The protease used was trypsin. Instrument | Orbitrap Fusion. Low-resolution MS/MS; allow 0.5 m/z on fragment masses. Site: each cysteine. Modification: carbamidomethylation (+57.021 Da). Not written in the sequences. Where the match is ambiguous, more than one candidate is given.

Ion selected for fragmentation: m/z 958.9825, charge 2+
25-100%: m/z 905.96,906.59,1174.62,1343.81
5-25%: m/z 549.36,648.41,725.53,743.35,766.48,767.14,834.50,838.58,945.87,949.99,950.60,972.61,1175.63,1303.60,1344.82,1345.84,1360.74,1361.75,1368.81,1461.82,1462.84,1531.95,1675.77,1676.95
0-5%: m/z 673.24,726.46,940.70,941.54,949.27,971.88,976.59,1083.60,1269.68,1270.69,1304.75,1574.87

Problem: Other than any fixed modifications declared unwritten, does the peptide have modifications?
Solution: None.

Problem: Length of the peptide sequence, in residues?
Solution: Its length is 18 residues.

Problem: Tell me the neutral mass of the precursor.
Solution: 1915.950 Da, from (m/z − 1.00728) × 2.

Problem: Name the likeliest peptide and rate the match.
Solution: IQTITGEPTAAWVGETDK, almost certain, 99%

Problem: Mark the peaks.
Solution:
549.36,y5
648.41,y6
834.50,y7
976.59,y9
1174.62,y11
1303.60,y12
1360.74,y13
1461.82,y14
1574.87,y15
1675.77,y16
838.58,y16++
743.35,b7
941.54,b9
1083.60,b11
1269.68,b12
1368.81,b13
725.53,b7-H2O
949.99,parent-H2O++
1175.63,y11 13C
1270.69,b12 13C
1304.75,y12 13C
1361.75,y13 13C
1462.84,y14 13C
1676.95,y16 13C

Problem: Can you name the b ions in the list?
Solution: b7, b9, b11, b12 and b13.